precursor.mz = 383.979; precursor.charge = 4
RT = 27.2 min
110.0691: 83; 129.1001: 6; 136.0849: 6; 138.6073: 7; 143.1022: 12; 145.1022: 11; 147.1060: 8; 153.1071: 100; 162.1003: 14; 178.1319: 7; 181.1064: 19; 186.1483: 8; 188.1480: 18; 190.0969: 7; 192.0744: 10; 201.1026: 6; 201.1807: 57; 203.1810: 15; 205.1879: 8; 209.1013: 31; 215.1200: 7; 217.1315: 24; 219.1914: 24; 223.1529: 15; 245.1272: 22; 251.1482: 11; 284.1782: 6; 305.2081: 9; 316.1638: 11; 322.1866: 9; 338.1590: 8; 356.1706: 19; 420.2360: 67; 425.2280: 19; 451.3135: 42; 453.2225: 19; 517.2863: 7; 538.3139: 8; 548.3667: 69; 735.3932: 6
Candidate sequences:
1. (itraq8)-DPFAHLPK(itraq8)	0.99
PTMs: an iTRAQ 8-plex tag on the N-terminus and an iTRAQ 8-plex tag on K8
Formula: C58[13C]14H113N17[15N]2O17
Backbone bonds with an ion: 5 of 7
Source protein: Elongation factor 1-gamma (Eef1g, Q9D8N0)
Species: Mus musculus
Precursor neutral mass: 1531.887 Da
Residues the ladder does not order: F3-A4, H5-L6
Annotation: 451.3135 y1 | 548.3667 y2 | 420.2360 b1 | 517.2863 b2 | 735.3932 b4 | 316.1638 int PFA | 322.1866 int AHL | 356.1706 int FAH | 453.2225 int PFAH | 110.0691 imm. H | 305.2081 cleaved tag

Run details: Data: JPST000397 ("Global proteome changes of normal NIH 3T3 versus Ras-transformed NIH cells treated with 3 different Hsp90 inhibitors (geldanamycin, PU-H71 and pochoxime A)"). Species sampled: Mus musculus. Sample conditions: material: cultured fibroblast cells; time: 24 h treatment; medium: DMEM with 10% fetal bovine serum; mixed in run: normal NIH-3T3 and Ras-transformed NIH-3T3 cells treated with vehicle (DMSO), geldanamycin, PU-H71 or pochoxime A. Digestion protease: trypsin. Instrument used: TripleTOF 5600.